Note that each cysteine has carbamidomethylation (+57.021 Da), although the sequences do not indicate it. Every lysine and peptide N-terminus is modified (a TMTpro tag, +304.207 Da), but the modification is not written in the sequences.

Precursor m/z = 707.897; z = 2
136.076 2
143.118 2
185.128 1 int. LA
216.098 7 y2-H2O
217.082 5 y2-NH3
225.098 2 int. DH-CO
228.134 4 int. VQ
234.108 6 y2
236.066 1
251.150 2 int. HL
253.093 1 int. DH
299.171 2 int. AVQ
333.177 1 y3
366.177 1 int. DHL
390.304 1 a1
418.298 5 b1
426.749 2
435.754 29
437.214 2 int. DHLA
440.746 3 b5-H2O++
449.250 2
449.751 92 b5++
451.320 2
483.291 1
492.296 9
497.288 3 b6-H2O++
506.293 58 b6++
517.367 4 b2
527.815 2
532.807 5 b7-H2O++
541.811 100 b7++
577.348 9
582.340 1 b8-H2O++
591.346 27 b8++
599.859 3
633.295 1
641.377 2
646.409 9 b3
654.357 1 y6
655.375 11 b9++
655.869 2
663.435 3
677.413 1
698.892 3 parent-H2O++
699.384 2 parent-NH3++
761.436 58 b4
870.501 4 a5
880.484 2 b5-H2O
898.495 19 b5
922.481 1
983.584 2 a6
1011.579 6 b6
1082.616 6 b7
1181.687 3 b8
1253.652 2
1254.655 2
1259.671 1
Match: LVEDHLAVQS
Assignment confidence: 0.99
PTMs: only the fixed ones
Formula: C56[13C]7H104N14[15N]2O20
Calculated mass: 1413.7788 Da
Neutral mass: 1413.779 Da
Order not fixed by the main ion series: none

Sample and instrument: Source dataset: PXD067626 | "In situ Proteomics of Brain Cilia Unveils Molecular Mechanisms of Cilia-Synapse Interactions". The specimen is from Mus musculus. Conditions of this sample: extract: streptavidin-enriched biotinylated proteins; fraction: fraction 2. Enzymatic digestion was performed using trypsin. Precursors were fragmented using HCD.